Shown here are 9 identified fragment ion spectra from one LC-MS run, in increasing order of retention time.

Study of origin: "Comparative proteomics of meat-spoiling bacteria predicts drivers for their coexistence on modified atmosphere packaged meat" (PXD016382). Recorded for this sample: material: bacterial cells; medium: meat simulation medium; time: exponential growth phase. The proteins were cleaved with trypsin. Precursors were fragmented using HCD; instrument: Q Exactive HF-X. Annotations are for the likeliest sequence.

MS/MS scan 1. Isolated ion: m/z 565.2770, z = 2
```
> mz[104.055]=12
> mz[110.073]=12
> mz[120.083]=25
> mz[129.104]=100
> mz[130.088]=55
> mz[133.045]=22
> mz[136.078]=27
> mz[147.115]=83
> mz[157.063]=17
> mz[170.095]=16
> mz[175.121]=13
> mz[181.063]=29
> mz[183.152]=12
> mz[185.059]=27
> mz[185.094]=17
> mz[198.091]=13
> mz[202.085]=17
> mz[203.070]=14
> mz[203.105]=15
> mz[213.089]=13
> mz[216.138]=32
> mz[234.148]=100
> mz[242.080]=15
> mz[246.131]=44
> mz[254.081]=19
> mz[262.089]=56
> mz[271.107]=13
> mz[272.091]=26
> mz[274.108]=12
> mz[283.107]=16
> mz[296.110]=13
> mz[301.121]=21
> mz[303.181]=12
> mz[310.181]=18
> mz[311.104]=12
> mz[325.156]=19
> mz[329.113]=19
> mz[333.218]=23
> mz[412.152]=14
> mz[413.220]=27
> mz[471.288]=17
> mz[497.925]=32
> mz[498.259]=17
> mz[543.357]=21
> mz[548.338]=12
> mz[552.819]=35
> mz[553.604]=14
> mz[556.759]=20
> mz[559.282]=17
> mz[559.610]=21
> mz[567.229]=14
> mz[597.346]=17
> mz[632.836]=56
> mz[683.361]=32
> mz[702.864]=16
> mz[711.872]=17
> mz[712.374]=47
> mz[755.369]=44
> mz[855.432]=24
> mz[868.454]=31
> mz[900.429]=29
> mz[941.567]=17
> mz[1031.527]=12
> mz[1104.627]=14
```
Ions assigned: immonium M = 104.055; y1-H2O = 129.104; y1-NH3 = 130.088; immonium Y = 136.078; y1 = 147.115; b2-CH4SO = 198.091; b2 = 262.089; y2 = 310.181; p-NH3 2+ = 556.759; y6 = 755.369; y7 = 868.454
Best match: NM[+15.9949]LTQSEYK
Conf.: 0.90
Modified residues: oxidation on M2

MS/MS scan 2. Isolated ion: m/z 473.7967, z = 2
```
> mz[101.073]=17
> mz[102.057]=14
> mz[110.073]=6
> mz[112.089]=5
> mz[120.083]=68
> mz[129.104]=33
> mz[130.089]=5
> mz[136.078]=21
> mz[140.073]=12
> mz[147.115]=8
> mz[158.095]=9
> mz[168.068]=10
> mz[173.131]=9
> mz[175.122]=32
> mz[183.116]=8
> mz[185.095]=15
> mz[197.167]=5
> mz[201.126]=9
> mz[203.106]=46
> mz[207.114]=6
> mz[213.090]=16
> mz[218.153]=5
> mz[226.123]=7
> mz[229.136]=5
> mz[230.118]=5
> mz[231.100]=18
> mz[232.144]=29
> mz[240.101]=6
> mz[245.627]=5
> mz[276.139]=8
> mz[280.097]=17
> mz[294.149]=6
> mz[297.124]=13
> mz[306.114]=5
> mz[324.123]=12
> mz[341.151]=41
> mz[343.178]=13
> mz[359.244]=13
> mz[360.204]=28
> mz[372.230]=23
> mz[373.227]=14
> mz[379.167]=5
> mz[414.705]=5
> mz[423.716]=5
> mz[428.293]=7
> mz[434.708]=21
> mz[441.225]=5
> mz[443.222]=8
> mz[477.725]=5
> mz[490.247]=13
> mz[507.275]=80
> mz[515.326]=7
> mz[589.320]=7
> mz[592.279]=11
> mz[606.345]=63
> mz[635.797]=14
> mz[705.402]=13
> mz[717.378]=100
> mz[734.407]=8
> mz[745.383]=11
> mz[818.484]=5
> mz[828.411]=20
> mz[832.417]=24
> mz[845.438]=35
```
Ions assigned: y1-NH3 = 130.089; immonium Y = 136.078; y1 = 147.115; y3 = 372.230; y6 = 705.402; y7 = 818.484
Best match: KIGYIPQK
Conf.: 0.90
Modified residues: none

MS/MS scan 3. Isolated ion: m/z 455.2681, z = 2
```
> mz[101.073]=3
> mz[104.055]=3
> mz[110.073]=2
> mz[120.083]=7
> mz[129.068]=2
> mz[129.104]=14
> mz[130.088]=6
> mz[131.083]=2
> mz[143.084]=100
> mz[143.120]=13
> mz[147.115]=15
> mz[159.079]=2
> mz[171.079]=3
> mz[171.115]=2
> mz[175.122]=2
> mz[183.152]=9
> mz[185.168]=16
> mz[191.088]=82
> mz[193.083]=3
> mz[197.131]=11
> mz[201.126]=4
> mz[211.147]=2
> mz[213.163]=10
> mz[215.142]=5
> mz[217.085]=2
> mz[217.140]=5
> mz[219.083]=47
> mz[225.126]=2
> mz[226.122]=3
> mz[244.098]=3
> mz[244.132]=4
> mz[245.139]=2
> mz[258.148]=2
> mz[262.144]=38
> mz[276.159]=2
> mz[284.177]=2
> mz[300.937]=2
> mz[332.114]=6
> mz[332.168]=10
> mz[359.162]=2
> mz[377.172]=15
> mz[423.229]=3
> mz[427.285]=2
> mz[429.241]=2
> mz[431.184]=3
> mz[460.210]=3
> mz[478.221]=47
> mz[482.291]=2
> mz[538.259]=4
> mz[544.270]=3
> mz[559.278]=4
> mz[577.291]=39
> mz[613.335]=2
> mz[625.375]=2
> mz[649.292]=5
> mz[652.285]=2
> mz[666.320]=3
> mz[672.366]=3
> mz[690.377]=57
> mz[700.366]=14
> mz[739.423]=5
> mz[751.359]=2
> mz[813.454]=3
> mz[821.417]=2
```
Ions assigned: immonium H = 110.073; y1-H2O = 129.104; y1-NH3 = 130.088; a2 = 143.120; y1 = 147.115; b2 = 171.115; y2 = 284.177; y5 = 625.375; y6 = 739.423
Best match: GLNEVLHK
Conf.: 0.90
Modified residues: none

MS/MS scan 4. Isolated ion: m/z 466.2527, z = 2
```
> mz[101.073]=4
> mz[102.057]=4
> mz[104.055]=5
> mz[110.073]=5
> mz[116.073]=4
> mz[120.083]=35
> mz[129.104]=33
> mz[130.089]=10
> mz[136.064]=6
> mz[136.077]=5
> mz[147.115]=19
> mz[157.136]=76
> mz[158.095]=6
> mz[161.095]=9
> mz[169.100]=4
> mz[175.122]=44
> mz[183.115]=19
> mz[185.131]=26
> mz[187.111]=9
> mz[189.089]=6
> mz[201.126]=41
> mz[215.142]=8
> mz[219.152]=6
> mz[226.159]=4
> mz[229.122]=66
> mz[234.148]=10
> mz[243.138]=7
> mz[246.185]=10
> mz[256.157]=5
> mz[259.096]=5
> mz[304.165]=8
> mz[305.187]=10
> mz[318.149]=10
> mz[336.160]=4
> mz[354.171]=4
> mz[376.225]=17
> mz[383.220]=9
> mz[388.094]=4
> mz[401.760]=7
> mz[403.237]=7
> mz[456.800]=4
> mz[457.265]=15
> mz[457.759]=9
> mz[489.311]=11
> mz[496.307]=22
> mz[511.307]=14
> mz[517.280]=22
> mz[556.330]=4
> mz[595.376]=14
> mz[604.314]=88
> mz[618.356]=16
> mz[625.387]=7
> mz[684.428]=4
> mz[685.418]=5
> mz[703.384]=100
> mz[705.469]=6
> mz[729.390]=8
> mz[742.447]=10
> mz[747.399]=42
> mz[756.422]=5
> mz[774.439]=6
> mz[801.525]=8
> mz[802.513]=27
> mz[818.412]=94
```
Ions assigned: immonium E = 102.057; y1-NH3 = 158.095; internal-VS-H2O = 169.100; y1 = 175.122; internal-VS = 187.111; a2 = 201.126; b2 = 229.122; y2 = 304.165; y3 = 403.237; y4 = 517.280; y5 = 604.314; y6 = 703.384; y7 = 818.412
Best match: IDVSNVER
Conf.: 0.99
Modified residues: none
Looks chimeric with: ALEEIAASK, charge 2, m/z 466.27; its peaks: y1 = 147.115; b2 = 185.131; y2 = 234.148; y3 = 305.187; y4 = 376.225; y5 = 489.311; y6 = 618.356; y7 = 747.399

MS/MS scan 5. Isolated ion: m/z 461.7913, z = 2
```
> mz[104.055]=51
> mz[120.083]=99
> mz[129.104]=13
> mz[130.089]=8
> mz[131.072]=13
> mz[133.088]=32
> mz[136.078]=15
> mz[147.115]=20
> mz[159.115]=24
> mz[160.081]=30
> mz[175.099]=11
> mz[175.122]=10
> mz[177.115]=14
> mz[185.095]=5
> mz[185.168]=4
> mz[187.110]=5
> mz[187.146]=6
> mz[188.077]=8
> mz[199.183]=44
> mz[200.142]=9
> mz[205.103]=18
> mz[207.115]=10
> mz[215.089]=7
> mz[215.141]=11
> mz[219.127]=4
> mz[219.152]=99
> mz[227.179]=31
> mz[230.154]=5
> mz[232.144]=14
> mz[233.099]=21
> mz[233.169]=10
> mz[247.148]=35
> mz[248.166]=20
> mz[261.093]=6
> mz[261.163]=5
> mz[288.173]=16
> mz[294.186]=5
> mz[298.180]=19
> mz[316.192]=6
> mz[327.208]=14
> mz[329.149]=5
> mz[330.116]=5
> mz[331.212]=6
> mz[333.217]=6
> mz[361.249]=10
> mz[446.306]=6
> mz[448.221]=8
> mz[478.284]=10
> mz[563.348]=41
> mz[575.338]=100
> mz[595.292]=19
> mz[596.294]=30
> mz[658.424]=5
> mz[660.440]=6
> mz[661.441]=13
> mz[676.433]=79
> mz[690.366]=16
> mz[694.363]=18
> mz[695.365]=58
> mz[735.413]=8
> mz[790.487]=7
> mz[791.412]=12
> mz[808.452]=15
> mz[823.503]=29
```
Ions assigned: immonium F = 120.083; y1-H2O = 129.104; y1-NH3 = 130.089; y1 = 147.115; a2 = 219.152; y2-H2O = 230.154; b2 = 247.148; y2 = 248.166; internal-ITT-H2O = 298.180; internal-ITT = 316.192; y3 = 361.249; y5 = 563.348; y6-H2O = 658.424; y6 = 676.433; y7 = 823.503
Best match: VFITTLTK
Conf.: 0.98
Modified residues: none

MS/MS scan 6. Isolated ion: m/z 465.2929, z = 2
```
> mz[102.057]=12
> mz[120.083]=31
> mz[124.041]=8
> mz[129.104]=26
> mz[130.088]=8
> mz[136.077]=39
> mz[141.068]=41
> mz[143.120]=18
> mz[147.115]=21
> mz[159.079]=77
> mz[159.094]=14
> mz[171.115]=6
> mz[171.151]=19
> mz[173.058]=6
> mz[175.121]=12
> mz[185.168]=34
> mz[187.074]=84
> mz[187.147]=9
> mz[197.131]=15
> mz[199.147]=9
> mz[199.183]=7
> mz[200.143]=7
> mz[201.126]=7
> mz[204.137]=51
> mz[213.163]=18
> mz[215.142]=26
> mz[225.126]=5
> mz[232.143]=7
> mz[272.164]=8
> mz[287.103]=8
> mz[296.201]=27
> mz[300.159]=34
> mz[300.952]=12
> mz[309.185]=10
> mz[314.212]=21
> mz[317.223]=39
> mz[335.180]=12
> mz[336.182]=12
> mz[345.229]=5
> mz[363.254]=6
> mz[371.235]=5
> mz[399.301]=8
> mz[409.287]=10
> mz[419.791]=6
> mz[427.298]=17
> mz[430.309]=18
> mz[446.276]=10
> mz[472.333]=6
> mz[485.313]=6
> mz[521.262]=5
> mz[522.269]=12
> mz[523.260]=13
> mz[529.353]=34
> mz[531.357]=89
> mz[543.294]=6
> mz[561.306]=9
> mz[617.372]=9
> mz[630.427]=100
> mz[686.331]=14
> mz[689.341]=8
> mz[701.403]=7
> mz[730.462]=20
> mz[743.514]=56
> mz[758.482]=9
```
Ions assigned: immonium E = 102.057; y1-H2O = 129.104; y1-NH3 = 130.088; internal-IG-CO = 143.120; y1 = 147.115; a2 = 159.079; internal-IG = 171.115; internal-IV-CO = 185.168; b2 = 187.074; internal-TL-CO = 187.147; internal-TL-H2O = 197.131; internal-VT = 201.126; y2 = 204.137; internal-IV = 213.163; internal-TL = 215.142; a3 = 272.164; internal-IVT-H2O = 296.201; b3 = 300.159; internal-IVT = 314.212; y3 = 317.223; y7-H2O 2+ = 363.254; internal-IVTL = 427.298; y4 = 430.309; y5 = 531.357; y6 = 630.427; y7 = 743.514
Best match: GEIVTLIGK
Conf.: 0.99
Modified residues: none
Looks chimeric with: KMNLSDFDTLGR, charge 3, m/z 466.24; its peaks: y1 = 175.121; y2 = 232.143; y3 = 345.229; y4 = 446.276; y5 = 561.306; b6 = 689.341

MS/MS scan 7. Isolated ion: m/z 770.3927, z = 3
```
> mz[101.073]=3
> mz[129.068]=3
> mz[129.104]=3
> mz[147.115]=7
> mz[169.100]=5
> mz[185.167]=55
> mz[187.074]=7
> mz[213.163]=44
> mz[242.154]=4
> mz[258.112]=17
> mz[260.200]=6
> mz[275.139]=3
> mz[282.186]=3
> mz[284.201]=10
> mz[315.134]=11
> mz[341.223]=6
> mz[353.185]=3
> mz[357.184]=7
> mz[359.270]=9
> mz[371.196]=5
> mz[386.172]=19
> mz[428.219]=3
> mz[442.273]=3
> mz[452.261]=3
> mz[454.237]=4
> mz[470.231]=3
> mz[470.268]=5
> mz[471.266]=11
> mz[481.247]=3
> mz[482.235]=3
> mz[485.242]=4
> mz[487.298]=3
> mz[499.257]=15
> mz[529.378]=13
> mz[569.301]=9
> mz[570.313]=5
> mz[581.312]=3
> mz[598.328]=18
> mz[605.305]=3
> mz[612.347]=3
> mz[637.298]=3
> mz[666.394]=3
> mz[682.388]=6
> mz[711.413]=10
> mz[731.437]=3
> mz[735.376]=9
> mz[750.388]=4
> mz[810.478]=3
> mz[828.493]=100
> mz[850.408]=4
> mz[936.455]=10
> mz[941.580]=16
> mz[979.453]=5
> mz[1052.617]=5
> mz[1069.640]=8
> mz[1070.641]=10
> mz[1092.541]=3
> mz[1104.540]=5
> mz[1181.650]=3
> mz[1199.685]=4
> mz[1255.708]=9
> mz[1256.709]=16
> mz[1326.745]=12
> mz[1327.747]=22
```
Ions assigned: immonium Q = 101.073; y1-H2O = 129.104; y1 = 147.115; b5 = 637.298; y6 = 735.376; b6 = 750.388; y7 = 850.408; b8 = 936.455; y8 = 979.453; y9 = 1092.541; b10 = 1104.540
Best match: HLEEQLGEPALLEDPEAYQK
Conf.: 0.90
Modified residues: none
Looks chimeric with: VIAGEQIPSDGIVLK, charge 2, m/z 769.95; its peaks: b2 = 213.163; y2 = 260.200; b3 = 284.201; b4 = 341.223; y3 = 359.270; b5 = 470.268; y5 = 529.378; b6 = 598.328; b7 = 711.413; y7 = 731.437; y8 = 828.493; y9 = 941.580; y10 = 1069.640; y12 = 1255.708; y13 = 1326.745

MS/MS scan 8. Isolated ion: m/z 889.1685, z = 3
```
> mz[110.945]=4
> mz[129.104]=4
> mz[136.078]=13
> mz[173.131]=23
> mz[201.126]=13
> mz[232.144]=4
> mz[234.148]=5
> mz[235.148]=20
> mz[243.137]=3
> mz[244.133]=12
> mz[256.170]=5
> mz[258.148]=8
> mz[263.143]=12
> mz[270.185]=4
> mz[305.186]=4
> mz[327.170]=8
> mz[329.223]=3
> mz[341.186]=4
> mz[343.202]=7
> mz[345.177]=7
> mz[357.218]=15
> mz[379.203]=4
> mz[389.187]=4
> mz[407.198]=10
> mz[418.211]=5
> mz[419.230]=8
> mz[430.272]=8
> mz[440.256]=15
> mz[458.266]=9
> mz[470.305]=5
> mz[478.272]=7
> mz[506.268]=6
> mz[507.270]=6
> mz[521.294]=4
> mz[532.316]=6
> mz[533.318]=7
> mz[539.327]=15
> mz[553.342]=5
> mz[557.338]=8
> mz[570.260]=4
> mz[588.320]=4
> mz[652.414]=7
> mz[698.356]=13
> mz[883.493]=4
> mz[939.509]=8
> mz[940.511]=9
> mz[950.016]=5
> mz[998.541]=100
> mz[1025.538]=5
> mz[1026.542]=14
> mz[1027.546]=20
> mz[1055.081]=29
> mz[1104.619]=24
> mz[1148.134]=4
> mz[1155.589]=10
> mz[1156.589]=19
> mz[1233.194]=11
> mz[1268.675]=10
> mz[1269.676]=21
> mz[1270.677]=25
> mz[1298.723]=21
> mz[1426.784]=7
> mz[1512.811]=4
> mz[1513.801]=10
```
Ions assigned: a2 = 173.131; b2 = 201.126; y2 = 232.144; internal-VSG = 244.133; internal-EK = 258.148; internal-GIV = 270.185; b4-H2O = 327.170; b4 = 345.177; internal-VSGI = 357.218; y4 = 418.211; a5 = 430.272; b5-H2O = 440.256; b5 = 458.266; y10-NH3 2+ = 478.272; b6-H2O = 539.327; b6 = 557.338; internal-PGSAQE = 570.260; y6 = 588.320; b7-H2O = 652.414; p-NH3 3+ = 883.493; y19 2+ = 950.016; y20 2+ = 998.541; y21 2+ = 1055.081; y22 2+ = 1104.619; y25 2+ = 1233.194; y13 = 1298.723
Best match: TVSGIVLPGSAQEKPQTGTIIAVGEGR
Conf.: 0.90
Modified residues: none

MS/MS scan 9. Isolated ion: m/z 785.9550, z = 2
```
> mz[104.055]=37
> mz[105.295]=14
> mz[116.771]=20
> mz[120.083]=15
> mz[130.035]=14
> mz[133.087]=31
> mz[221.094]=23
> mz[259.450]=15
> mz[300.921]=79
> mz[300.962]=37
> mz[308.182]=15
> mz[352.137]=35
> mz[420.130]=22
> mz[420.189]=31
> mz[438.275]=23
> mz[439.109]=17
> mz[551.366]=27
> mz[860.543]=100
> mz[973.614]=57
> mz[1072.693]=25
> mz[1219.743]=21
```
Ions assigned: immonium M = 104.055; immonium F = 120.083; b2 = 221.094; b3 = 352.137; internal-IPLN = 438.275; y7 = 860.543; y8 = 973.614; y9 = 1072.693; y10 = 1219.743
Best match: YGMFVIPLNIIYK
Conf.: 0.90
Modified residues: none